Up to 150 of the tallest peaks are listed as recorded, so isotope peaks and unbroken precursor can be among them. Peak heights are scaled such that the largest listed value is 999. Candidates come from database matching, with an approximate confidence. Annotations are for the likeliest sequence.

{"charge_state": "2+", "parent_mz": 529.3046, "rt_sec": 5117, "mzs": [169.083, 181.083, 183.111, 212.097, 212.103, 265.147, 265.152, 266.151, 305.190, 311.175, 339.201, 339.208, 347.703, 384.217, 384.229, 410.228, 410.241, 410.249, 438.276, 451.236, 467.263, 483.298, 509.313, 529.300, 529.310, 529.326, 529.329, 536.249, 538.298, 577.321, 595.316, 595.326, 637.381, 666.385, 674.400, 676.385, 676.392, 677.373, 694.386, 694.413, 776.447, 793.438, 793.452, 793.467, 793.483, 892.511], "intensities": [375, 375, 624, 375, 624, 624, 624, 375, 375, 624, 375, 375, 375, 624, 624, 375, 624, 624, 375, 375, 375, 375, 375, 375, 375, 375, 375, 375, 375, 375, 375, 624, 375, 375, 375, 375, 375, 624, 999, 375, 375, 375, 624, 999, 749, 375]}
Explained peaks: 265.152 [y2 +VF], 674.400 [y6], 384.229 [b4], 595.316 [b6 +PN], 694.386 [b7 +V], 793.452 [b8 +V], 892.511 [b9 +V], 577.321 [b6-18], 676.385 [b7-18], 677.373 [b7-17], 666.385 [a7], 529.300 [p^2]
Proposed peptides:
- QVGVPNVVVF (fairly confident)
Mods: none | Formula: C50H80N12O13 | Theoretical neutral mass: 1056.5968 Da | Error: -2.0 ppm | Intensity explained: 28% | Cleavages seen: 5 of 9 | Precursor neutral mass: 1056.595 Da | Cleavage: one end was not made by the enzyme

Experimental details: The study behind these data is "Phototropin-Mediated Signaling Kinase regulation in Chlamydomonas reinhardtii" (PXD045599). The sample is from Chlamydomonas reinhardtii. The proteins were cleaved with trypsin. MS instrument: TripleTOF 5600.